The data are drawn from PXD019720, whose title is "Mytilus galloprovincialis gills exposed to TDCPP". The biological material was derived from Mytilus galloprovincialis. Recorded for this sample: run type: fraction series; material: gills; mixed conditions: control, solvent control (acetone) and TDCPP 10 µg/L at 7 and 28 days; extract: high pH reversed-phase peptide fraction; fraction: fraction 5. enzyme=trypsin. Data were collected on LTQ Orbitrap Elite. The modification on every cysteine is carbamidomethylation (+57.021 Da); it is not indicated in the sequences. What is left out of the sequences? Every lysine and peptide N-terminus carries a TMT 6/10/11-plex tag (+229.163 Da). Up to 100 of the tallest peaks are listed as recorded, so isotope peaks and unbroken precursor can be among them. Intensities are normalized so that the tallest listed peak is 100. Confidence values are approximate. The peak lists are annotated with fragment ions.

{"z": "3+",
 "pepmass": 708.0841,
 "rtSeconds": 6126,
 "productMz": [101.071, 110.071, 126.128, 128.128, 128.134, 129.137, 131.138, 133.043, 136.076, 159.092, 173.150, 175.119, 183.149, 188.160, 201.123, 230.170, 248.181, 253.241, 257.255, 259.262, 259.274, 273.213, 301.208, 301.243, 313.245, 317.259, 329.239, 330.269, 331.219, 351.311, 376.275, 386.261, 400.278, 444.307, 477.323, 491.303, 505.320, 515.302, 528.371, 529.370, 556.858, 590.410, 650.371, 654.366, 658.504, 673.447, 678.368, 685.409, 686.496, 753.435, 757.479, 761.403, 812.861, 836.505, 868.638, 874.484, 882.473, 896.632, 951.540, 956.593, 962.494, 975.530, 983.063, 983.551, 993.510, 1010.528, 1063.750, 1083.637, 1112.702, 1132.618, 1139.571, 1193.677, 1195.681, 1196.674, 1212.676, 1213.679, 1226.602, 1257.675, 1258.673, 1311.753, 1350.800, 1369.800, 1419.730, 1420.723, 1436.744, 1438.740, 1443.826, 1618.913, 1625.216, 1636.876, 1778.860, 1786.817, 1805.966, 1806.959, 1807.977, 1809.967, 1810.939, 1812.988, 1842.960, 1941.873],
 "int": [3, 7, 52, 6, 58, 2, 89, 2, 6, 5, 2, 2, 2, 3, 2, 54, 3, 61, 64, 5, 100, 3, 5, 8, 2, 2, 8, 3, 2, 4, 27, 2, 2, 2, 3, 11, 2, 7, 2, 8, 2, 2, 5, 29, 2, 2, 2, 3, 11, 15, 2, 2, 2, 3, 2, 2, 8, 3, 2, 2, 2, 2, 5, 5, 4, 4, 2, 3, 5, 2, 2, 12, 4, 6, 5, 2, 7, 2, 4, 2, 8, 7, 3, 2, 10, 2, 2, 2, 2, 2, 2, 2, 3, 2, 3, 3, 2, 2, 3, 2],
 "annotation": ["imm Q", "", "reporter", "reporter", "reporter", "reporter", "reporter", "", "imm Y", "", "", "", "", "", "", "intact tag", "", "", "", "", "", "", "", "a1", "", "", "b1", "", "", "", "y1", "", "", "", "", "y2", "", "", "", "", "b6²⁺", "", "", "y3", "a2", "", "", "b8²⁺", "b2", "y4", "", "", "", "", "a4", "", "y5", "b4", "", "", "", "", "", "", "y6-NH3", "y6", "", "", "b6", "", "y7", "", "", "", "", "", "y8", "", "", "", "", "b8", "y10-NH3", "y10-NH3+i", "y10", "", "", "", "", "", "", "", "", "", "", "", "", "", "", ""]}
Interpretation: VKPLSEQEVYDK 0.99
Modifications: only the fixed ones | Chemical formula: C88[13C]12H163N18[15N]3O28 | Mass error: +0.7 ppm | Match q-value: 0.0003 | Source protein: UBC core domain-containing protein (MGAL_10B037495, A0A8B6EK71) | Protein's organism: Mytilus galloprovincialis | Order not shown by the fragments: P3-L4